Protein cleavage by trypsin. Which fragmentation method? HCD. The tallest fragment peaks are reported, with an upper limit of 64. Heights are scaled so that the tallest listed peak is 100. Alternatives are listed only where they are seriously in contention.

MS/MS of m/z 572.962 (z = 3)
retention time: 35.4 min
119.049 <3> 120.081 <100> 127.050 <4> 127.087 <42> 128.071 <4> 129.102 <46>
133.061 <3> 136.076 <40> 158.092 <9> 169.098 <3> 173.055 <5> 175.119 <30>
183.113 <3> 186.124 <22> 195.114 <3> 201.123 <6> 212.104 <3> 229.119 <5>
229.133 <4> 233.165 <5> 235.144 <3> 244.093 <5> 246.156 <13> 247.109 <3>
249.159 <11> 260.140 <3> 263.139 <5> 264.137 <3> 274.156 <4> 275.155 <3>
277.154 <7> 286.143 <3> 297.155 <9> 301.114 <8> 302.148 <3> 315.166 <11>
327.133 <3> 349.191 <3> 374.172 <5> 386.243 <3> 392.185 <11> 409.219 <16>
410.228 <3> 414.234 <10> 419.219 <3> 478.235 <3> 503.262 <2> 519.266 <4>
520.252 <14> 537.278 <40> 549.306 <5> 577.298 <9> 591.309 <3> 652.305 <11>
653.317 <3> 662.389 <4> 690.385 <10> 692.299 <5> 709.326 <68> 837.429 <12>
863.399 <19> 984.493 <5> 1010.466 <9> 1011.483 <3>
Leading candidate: unassigned
Precursor neutral mass: 1715.864 Da